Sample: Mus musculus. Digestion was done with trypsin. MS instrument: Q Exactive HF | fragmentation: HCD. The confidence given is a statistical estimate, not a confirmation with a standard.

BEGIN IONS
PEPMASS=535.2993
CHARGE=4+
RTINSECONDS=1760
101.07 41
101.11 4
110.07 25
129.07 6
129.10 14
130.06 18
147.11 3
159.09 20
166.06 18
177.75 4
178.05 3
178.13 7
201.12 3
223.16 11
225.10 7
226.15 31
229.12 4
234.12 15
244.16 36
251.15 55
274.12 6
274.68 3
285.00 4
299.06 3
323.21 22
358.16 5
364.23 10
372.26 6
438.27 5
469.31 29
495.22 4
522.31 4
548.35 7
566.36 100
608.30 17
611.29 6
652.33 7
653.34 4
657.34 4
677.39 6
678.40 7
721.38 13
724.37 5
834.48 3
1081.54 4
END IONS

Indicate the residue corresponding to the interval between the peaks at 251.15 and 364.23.
Subtraction gives 113.08, which matches the residue mass of leucine or isoleucine (L/I) (113.08).

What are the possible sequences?
LHIDEILSHSWLQPPKPK
ID confidence: 99%

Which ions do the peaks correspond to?
101.07 (immonium Q) | 101.11 (immonium K) | 110.07 (immonium H) | 129.10 (y1-H2O) | 147.11 (y1) | 159.09 (immonium W) | 201.12 (int LS) | 223.16 (a2) | 225.10 (int SH) | 226.15 (y2-H2O) | 229.12 (int ID) | 244.16 (y2) | 251.15 (b2) | 274.12 (int SW) | 323.21 (int PPK) | 358.16 (int IDE) | 364.23 (b3) | 372.26 (y3) | 469.31 (y4) | 495.22 (int HIDE) | 566.36 (y5) | 608.30 (b5) | 657.34 (b11-H2O(2+)) | 677.39 (y6-NH3) | 721.38 (b6)

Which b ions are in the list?
b2, b3, b5 and b6.

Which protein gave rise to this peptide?
Testis-specific serine/threonine-protein kinase 2 (Tssk2, O54863), residues 261 to 278.

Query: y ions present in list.
y1, y2, y3, y4 and y5.